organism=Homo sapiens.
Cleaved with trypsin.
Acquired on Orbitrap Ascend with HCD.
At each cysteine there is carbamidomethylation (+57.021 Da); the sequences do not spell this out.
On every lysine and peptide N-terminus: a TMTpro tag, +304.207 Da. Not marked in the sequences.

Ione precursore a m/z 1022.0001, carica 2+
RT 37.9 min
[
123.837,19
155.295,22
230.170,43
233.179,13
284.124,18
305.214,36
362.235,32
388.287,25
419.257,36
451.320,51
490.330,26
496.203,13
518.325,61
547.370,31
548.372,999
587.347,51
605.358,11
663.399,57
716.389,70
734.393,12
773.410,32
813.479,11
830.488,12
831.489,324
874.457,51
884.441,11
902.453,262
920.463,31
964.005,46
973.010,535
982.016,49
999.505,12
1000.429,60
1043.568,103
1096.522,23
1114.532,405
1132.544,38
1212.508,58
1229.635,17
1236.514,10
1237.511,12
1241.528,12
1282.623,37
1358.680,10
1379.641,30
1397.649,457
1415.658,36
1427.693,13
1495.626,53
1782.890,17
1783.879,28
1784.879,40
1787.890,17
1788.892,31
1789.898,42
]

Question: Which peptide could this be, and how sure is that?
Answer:
1. GGVS[Phospho]EGEPDPADPK	high

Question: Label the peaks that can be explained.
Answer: 548.37 is y(2), 973.01 is p-H3PO4^2, 1397.65 is b(12)-H3PO4, 1114.53 is b(9)-H3PO4, 831.49 is y(5), 902.45 is b(7)-H3PO4, 1043.57 is y(7), 716.39 is b(5)-H3PO4, 518.33 is b(3), 1000.43 is b(7), 1212.51 is b(9), 663.40 is y(3), 1495.63 is b(12), 451.32 is y(1), 587.35 is b(4)-H3PO4, 1282.62 is b(11)-H3PO4, 305.21 is cleaved tag, 419.26 is b(2), 362.24 is b(1), 773.41 is b(6)-H3PO4, 490.33 is a(3), 284.12 is GEP internal, 1229.64 is y(9), 1427.69 is y(11)-H3PO4, 496.20 is PDPAD internal, 999.51 is b(8)-H3PO4, 813.48 is y(5)-H2O, 1358.68 is y(10)

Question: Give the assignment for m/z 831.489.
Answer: mz=831.489; ion=y(5); description=the last 5 residues (PADPK), charge 1+

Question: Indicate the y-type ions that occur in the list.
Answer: y1, y2, y3, y5, y7, y9 and y10.

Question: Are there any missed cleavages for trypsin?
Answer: Zero.